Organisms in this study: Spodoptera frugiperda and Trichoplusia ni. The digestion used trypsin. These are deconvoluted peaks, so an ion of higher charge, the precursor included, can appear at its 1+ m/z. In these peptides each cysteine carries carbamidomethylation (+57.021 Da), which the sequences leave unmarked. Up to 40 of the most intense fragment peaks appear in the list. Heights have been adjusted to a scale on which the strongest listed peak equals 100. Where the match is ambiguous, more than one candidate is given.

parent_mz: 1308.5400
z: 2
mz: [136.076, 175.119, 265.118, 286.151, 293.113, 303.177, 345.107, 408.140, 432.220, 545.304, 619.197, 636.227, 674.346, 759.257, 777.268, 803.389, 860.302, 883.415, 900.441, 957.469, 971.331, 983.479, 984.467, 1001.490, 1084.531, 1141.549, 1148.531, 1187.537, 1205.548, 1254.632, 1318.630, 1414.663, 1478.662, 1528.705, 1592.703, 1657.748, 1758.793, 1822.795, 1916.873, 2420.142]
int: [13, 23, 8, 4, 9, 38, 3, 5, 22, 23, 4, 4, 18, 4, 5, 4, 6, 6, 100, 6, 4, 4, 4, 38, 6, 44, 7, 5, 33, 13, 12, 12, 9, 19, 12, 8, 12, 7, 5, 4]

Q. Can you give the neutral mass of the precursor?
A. 2615.065 Da, the result of (m/z minus 1.00728) times 2.

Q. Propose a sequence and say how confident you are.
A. YEDNNGTTENCLGM[Oxidation]TPEELEQR, 99%

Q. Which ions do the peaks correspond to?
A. 175.12 is y1; 303.18 is y2; 432.22 is y3; 545.30 is y4; 674.35 is y5; 803.39 is y6; 900.44 is y7; 1001.49 is y8; 1148.53 is y9; 1205.55 is y10; 1318.63 is y11; 1478.66 is y12; 1592.70 is y13; 1822.80 is y15; 293.11 is b2; 408.14 is b3; 636.23 is b5; 286.15 is y2-17; 883.42 is y7-17; 983.48 is y8-18; 984.47 is y8-17; 1084.53 is y9-64; 1141.55 is y10-64; 1187.54 is y10-18; 1254.63 is y11-64; 1414.66 is y12-64; 1528.71 is y13-64; 1657.75 is y14-64; 1758.79 is y15-64; 1916.87 is y17-64; 619.20 is b5-17; 777.27 is b7-17; 265.12 is a2; 136.08 is immonium Y